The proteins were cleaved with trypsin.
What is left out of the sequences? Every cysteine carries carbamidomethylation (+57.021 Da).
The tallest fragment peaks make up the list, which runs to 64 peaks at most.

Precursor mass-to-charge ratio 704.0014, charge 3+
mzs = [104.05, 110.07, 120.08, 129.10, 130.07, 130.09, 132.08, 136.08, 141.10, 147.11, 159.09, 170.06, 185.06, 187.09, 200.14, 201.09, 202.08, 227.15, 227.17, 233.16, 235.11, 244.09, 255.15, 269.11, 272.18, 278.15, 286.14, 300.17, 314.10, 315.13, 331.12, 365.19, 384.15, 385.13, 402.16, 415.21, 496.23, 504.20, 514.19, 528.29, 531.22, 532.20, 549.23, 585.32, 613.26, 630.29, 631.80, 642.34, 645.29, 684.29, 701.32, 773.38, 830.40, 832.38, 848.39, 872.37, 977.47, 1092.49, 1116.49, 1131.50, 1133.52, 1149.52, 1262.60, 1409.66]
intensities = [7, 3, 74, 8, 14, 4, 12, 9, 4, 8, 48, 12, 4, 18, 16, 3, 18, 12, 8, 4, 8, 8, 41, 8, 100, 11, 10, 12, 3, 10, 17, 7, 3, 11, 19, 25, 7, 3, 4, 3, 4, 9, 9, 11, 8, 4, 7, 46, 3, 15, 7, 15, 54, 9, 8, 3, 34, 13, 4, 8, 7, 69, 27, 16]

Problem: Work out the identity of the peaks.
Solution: 104.05 Imm-M, 110.07 Imm-H, 120.08 Imm-F, 129.10 y1-H2O, 130.09 y1-NH3, 147.11 y1, 159.09 Imm-W, 201.09 internal EA, 202.08 internal SN, 244.09 internal NE, 269.11 internal HM, 272.18 a2, 278.15 y2, 286.14 internal LGD, 300.17 b2, 315.13 internal NEA, 331.12 internal SNE, 365.19 internal GGLH, 402.16 internal SNEA, 415.21 y3, 528.29 y4, 585.32 y5, 613.26 b5-NH3, 630.29 b5, 631.80 y12^2, 642.34 y6, 684.29 b6-NH3, 701.32 b6, 773.38 y7, 830.40 y8, 848.39 b7, 977.47 y9, 1092.49 y10, 1116.49 b10-NH3, 1131.50 y11-H2O, 1133.52 b10, 1149.52 y11, 1262.60 y12, 1409.66 y13

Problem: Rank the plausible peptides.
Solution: WISNEAFLGDFGMGGLHMK
Estimated probability: 99%

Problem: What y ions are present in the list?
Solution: y1, y2, y3, y4, y5, y6, y7, y8, y9, y10, y11, y12 and y13.

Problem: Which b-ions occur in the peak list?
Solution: b2, b5, b6, b7 and b10.

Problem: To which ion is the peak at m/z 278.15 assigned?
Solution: m/z: 278.15 | Ion: y2 | Description: the last 2 residues (MK), charge 1+

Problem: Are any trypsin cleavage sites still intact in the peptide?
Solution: No site was missed.